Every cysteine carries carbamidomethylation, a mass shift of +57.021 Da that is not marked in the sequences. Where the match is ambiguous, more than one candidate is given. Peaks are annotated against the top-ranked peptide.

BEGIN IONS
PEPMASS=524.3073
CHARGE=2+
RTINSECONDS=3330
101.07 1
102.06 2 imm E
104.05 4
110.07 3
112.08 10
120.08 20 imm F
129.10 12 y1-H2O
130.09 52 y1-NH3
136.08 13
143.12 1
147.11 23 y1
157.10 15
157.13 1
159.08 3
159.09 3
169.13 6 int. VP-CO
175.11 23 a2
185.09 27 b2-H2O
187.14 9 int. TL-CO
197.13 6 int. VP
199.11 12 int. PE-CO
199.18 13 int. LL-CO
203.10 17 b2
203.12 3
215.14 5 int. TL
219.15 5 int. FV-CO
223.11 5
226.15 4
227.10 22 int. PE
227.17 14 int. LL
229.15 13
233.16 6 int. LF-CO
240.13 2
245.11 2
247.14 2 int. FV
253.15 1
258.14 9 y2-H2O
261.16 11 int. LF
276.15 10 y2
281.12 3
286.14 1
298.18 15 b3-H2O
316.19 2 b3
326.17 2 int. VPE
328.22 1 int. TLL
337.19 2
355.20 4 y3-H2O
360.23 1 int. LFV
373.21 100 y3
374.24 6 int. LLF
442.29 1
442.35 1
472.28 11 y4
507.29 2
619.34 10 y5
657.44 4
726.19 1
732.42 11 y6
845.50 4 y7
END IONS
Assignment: TTLLFVPEK [confident]
Molecular formula: C50H82N10O14
Matched intensity: 82%
Backbone bonds with an ion: 7 of 8
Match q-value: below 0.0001
Source protein: CpXC domain-containing protein (HMPREF9195_01897, A0AA87NP76)

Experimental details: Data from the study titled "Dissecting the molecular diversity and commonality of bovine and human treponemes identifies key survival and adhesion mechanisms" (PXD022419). Conditions of this sample: material: cell pellet. The sample was digested using trypsin. Instrument of acquisition: Q Exactive.